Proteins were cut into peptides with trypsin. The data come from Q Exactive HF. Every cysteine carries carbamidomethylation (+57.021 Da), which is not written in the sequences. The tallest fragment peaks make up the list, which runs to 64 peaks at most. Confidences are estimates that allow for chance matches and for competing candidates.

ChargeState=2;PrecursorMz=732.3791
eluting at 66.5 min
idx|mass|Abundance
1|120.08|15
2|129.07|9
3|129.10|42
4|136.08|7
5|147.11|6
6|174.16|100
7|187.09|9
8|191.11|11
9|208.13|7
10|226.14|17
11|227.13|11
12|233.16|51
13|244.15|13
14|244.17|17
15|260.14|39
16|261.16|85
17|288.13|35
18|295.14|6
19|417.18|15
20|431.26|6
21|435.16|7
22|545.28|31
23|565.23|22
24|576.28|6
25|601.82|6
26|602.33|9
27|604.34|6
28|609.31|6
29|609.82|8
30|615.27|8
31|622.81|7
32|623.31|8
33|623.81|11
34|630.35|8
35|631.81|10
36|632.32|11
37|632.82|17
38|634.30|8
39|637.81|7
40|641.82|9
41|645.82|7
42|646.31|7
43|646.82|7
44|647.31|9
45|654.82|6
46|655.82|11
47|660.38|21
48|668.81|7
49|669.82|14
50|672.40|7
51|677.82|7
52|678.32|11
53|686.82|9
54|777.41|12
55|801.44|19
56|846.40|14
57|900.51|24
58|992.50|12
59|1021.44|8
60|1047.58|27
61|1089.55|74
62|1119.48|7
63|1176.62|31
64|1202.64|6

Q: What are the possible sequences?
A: TWEFVELQNVAK
Certainty: 99%

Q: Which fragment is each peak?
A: {"y1": 147.11, "y4": 431.26, "y6": 672.40, "y7": 801.44, "y8": 900.51, "y9": 1047.58, "y10": 1176.62, "b2": 288.13, "b3": 417.18, "y1-H2O": 129.10, "a2": 260.14, "immonium F": 120.08}
Likely interfering peptide: LFIPSQFGTDIPK [z=2] - y2 244.17, b2 261.16, y6 630.35, y7 777.41, y9 992.50, y10 1089.55, y11 1202.64